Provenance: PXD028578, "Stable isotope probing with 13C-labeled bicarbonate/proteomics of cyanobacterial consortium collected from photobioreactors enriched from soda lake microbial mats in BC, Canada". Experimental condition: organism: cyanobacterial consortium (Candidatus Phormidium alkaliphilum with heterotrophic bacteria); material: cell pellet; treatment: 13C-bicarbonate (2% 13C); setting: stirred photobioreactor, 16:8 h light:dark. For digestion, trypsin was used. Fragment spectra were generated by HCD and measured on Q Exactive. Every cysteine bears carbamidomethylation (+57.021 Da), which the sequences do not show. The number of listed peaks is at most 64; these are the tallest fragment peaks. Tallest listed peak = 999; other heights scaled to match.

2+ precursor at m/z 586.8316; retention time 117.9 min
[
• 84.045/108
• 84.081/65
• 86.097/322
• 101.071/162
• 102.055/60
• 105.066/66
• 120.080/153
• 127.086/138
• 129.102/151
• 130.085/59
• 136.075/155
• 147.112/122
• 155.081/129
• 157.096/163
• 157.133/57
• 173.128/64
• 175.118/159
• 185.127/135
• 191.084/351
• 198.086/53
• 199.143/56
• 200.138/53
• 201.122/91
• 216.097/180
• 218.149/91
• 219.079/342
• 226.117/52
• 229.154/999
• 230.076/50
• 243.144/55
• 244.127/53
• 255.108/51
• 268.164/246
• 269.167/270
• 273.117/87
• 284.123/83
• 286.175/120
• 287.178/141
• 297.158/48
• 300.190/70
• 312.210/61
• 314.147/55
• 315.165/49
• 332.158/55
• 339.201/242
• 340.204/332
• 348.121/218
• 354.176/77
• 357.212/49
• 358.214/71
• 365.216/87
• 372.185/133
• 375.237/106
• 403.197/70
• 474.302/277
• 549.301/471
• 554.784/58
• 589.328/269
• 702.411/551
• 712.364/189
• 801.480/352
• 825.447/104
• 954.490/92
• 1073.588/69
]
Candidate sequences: {"VGSQVLDVSLR": "strong"}
Mods: none; Calculated mass: 1171.6561 Da; Explained intensity: 33%; Bonds covered: 9 of 10; Precursor neutral mass: 1171.649 Da
Ions assigned: [(175.12, "y1"), (375.24, "y3"), (474.30, "y4"), (589.33, "y5"), (702.41, "y6"), (801.48, "y7"), (1073.59, "y10"), (157.10, "b2"), (244.13, "b3"), (372.19, "b4"), (226.12, "b3-H2O"), (354.18, "b4-H2O"), (129.10, "a2"), (255.11, "GSQ-H2O internal"), (273.12, "GSQ internal"), (300.19, "VSL internal"), (315.17, "SQV internal"), (84.05, "immonium Q-NH3"), (86.10, "immonium L/I"), (101.07, "immonium Q")]
Likely interfering peptide: M[+15.9949]AELYPSFAK [z=2] - y1 147.11, y2 218.15, b2 219.08, b3 348.12, y3 365.22, y5 549.30, y6 712.36, y7 825.45, y8 954.49